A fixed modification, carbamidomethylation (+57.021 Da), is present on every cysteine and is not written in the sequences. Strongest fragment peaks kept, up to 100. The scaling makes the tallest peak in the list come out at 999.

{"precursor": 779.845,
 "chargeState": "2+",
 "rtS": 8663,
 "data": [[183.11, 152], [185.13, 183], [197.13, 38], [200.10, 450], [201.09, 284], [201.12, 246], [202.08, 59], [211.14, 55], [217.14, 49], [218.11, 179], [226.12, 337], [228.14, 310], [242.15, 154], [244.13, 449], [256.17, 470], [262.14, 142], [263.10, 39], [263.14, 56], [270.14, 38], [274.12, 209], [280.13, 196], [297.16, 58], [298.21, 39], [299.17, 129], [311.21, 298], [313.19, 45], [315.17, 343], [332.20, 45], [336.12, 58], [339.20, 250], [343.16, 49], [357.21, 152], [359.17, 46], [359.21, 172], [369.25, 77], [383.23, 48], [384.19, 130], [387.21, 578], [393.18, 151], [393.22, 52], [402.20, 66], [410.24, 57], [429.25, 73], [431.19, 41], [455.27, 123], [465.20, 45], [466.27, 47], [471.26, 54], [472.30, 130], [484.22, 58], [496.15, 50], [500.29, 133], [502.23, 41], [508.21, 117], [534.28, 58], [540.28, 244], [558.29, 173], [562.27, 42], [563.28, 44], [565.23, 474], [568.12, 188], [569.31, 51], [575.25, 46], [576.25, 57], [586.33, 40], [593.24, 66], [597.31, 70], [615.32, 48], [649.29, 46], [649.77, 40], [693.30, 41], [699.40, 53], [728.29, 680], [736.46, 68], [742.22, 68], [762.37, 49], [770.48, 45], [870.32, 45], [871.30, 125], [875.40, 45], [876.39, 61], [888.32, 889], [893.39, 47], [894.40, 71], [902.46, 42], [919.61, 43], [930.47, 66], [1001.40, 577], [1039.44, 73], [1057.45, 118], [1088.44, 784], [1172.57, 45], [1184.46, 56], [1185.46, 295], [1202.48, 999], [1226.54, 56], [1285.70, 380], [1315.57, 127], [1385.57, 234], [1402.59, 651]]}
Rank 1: (carb)-ISLNSLCYGDMDK 0.99
Elemental formula: C64H103N17O24S2 | Monoisotopic mass: 1557.6803 Da | Share of listed intensity explained: 59%
Ions assigned: 262.14 y2+, 393.18 y3+, 508.21 y4+, 565.23 y5+, 728.29 y6+, 888.32 y7+, 1001.40 y8+, 1088.44 y9+, 1202.48 y10+, 1315.57 y11+, 1402.59 y12+, 244.13 b2+, 357.21 b3+, 471.26 b4+, 558.29 b5+, 870.32 y7-H2O+, 871.30 y7-NH3+, 1184.46 y10-H2O+, 1185.46 y10-NH3+, 649.77 y11-NH3++, 1385.57 y12-NH3+, 693.30 y12-NH3++, 226.12 b2-H2O+, 339.20 b3-H2O+, 540.28 b5-H2O+, 183.11 int SL-H2O, 201.12 int SL, 202.08 int NS, 228.14 int LN, 274.12 int LC, 297.16 int SLN-H2O, 315.17 int SLN, 336.12 int YGD, 402.20 int SLNS, 496.15 int CYGD

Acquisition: The sample comes from Homo sapiens. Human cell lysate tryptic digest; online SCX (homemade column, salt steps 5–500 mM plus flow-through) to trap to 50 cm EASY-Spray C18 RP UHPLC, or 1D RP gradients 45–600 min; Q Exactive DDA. Enzymatic digestion was performed using trypsin. Ion dissociation was performed by HCD.